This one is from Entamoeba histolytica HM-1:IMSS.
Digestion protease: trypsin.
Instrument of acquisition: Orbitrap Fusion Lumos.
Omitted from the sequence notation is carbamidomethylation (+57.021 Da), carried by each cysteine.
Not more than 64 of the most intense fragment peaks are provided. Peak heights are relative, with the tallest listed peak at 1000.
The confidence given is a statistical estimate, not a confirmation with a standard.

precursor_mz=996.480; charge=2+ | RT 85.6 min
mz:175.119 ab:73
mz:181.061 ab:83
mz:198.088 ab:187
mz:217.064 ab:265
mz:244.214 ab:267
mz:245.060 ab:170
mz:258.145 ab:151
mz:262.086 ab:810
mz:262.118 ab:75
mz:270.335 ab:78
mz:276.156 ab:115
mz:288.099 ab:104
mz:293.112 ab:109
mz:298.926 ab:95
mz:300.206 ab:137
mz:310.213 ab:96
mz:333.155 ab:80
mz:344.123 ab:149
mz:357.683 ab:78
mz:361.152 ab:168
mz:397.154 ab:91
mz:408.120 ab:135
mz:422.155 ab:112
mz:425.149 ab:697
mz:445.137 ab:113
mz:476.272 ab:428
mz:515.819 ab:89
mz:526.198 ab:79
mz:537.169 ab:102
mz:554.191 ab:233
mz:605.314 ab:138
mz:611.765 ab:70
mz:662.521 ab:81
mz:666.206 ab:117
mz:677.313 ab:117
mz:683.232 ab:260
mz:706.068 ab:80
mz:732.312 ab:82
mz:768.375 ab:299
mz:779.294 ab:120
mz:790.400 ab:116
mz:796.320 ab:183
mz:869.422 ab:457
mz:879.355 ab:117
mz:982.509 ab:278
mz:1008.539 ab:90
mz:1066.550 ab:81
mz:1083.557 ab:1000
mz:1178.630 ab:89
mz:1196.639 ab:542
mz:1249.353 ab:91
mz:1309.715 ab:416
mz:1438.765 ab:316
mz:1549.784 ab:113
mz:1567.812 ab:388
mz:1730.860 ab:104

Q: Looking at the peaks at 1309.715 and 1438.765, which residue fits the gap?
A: The residue mass of glutamate (E) is 129.043, which matches the gap of 129.050.

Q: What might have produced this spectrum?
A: M[+15.9949]NYEELITLTYESIEK (confident, 99%)

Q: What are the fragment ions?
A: 198.088 = b2-CH4SO | 245.060 = b2-NH3 | 258.145 = y2-H2O | 262.086 = b2 | 276.156 = y2 | 293.112 = internal YE | 361.152 = b3-CH4SO | 397.154 = a3 | 408.120 = b3-NH3 | 422.155 = internal YEE | 425.149 = b3 | 476.272 = y4 | 526.198 = a4 | 537.169 = b4-NH3 | 554.191 = b4 | 605.314 = y5 | 666.206 = b5-NH3 | 683.232 = b5 | 768.375 = y6 | 779.294 = b6-NH3 | 796.320 = b6 | 869.422 = y7 | 982.509 = y8 | 1083.557 = y9 | 1178.630 = y10-H2O | 1196.639 = y10 | 1309.715 = y11 | 1438.765 = y12 | 1549.784 = y13-H2O | 1567.812 = y13 | 1730.860 = y14

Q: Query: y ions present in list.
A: y2, y4, y5, y6, y7, y8, y9, y10, y11, y12, y13 and y14.

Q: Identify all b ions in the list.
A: b2, b3, b4, b5 and b6.

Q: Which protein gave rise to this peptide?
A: Protein phosphatase, putative (EHI_086040, C4M359), residues 231 to 246 (other genes whose proteins hold it: 1).